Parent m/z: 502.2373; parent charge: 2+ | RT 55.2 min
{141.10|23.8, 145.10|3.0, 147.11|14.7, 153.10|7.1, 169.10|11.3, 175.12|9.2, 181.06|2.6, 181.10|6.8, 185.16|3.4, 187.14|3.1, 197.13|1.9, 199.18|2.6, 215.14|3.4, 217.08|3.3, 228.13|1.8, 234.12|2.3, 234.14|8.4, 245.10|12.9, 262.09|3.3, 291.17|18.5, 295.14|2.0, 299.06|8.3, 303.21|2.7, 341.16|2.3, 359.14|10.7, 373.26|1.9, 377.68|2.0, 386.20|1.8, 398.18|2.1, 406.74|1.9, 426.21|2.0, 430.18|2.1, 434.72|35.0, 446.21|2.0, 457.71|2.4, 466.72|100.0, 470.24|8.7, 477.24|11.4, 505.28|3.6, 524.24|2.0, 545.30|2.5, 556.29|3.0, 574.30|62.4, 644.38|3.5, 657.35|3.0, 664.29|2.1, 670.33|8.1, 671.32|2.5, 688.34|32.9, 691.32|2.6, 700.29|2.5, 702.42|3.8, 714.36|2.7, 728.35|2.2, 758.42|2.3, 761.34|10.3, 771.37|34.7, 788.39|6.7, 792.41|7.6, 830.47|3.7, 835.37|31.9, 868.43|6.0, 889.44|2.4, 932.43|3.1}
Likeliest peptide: APM[Oxidation]NPWGSK
Estimated probability: 99%
Theoretical neutral mass: 1002.4593 Da | Precursor error: +0.7 ppm | Bonds covered: 8 of 8 | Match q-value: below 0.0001 | Organism: Bdellovibrio bacteriovorus | Observed mass: 1002.460 Da | Order not fixed by the main ion series: none
Peak annotations:
141.10  a2
147.11  y1
169.10  b2
234.14  y2
245.10  int. PM[Oxidation]
262.09  int. M[Oxidation]N
291.17  y3
341.16  int. PWG
359.14  int. PM[Oxidation]N
398.18  int. NPW
430.18  b4
434.72  y8-CH4SO²⁺
457.71  y8-H2O²⁺
466.72  y8²⁺
470.24  precursor-CH4SO²⁺
477.24  y4
556.29  y5-H2O
574.30  y5
670.33  y6-H2O
671.32  y6-NH3
688.34  y6
771.37  y7-CH4SO
835.37  y7
932.43  y8

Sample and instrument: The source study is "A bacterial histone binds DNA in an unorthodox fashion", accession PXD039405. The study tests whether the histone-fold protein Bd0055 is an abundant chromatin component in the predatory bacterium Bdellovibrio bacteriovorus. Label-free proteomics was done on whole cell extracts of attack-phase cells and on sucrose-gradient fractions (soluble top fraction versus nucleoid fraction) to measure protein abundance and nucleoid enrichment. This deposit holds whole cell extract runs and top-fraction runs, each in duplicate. Sample conditions: organism: Bdellovibrio bacteriovorus; material: cells; extract: whole cell extract; method: Q Exactive, HCD, 120 min gradient. enzyme=trypsin. Fragmentation: HCD.